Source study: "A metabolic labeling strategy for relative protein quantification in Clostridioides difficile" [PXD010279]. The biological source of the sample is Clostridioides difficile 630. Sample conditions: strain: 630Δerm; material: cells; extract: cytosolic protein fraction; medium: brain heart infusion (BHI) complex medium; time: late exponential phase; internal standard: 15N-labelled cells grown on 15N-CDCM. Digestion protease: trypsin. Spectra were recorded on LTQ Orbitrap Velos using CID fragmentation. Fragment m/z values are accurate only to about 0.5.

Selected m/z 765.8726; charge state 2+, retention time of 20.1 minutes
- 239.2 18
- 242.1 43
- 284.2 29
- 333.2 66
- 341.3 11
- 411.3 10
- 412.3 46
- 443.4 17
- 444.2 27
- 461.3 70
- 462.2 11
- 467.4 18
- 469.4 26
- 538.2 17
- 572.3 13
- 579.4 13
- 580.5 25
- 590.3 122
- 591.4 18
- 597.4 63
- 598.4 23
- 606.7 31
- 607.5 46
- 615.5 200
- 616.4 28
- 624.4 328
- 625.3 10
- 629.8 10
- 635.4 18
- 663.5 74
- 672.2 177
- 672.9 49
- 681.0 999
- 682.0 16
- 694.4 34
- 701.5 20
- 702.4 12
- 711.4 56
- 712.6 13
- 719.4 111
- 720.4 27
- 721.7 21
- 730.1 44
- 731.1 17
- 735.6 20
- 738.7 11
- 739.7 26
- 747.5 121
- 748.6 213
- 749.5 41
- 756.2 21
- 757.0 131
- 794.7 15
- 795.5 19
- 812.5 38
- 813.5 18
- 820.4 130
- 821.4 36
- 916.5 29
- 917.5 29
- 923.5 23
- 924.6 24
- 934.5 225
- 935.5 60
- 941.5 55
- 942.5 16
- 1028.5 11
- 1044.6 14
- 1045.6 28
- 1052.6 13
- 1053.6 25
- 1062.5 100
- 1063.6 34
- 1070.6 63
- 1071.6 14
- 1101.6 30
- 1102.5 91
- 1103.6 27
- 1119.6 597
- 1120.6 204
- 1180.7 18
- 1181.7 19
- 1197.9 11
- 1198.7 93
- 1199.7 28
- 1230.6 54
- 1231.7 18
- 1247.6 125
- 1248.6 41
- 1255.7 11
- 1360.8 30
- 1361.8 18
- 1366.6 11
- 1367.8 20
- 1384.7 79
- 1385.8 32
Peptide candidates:
  AVLQGQNTEEQGEK | 0.99
Theoretical neutral mass: 1529.7322 Da
Precursor error: -1.0 ppm
Share of listed intensity explained: 81%
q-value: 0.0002
From protein: PTS system, beta-glucoside-specific IIABC component, bglF5 (bglF5, Q184X5)
Location: 80-93
Order not fixed by the main ion series: A1-V2
Labelled peaks: b3 at 284.2; y3 at 333.2; b4 at 412.3; y4-NH3 at 444.2; y4 at 461.3; y4 isotope at 462.2; b5 at 469.4; b6-NH3 at 580.5; y5 at 590.3; y5 isotope at 591.4; b6 at 597.4; b6 isotope at 598.4; y11-H2O++ at 615.5; y11++ at 624.4; y12-H2O++ at 672.2; y12++ at 681.0; b7-NH3 at 694.4; b7 at 711.4; y6 at 719.4; y6 isotope at 720.4; precursor-H2O++ at 757.0; b8 at 812.5; b8 isotope at 813.5; y7 at 820.4; y7 isotope at 821.4; y8-H2O at 916.5; y8-NH3 at 917.5; b9-H2O at 923.5; b9-NH3 at 924.6; y8 at 934.5; y8 isotope at 935.5; b9 at 941.5; b9 isotope at 942.5; b10-NH3 at 1053.6; y9 at 1062.5; y9 isotope at 1063.6; b10 at 1070.6; b10 isotope at 1071.6; y10-H2O at 1101.6; y10-NH3 at 1102.5; y10-NH3 isotope at 1103.6; y10 at 1119.6; y10 isotope at 1120.6; b11 at 1198.7; b11 isotope at 1199.7; y11-NH3 at 1230.6; y11-NH3 isotope at 1231.7; y11 at 1247.6; y11 isotope at 1248.6; b12 at 1255.7; y12 at 1360.8; y12 isotope at 1361.8; b13-NH3 at 1367.8; b13 at 1384.7; b13 isotope at 1385.8